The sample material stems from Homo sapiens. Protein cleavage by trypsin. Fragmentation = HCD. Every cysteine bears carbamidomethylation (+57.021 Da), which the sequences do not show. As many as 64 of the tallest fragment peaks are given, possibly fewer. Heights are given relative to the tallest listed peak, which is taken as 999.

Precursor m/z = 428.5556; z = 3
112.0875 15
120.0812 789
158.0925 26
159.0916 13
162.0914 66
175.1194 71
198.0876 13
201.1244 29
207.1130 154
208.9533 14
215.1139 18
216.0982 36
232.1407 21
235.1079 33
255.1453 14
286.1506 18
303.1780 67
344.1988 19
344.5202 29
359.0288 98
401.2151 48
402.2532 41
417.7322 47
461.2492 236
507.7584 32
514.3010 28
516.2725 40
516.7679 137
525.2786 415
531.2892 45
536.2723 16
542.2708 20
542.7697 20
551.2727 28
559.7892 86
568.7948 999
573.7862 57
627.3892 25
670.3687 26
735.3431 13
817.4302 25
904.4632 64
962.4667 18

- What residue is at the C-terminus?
  Arginine (R).

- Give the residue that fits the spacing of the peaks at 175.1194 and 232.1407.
  The interval measures 57.0213 and matches glycine (G), residue mass 57.0215.

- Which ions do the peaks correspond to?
  568.7948 is y10++, 120.0812 is immonium F, 525.2786 is y9++, 461.2492 is y8++, 207.1130 is a2, 516.7679 is y9-NH3++, 559.7892 is y10-H2O++, 175.1194 is y1, 303.1780 is y3, 904.4632 is y8-NH3, 417.7322 is y7++, 531.2892 is y5, 516.2725 is y9-H2O++, 216.0982 is SQ internal, 235.1079 is b2, 670.3687 is y6-NH3, 158.0925 is y1-NH3, 817.4302 is y7-NH3, 232.1407 is y2, 344.1988 is y6++, 215.1139 is y2-NH3, 286.1506 is y3-NH3, 112.0875 is immonium R-NH3, 198.0876 is SQ-H2O internal

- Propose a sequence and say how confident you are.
  #1 FSQSFREVAGR: 0.99

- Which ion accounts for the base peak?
  m/z 568.7948 represents y10++, namely the last 10 residues (SQSFREVAGR), charge 2+.

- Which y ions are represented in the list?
  y1, y2, y3, y5, y6, y7, y8, y9 and y10.

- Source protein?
  Left-right determination factor 1 (LEFTY1, O75610), residues 78 to 88; number of other genes with the same peptide: 1.

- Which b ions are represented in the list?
  b2.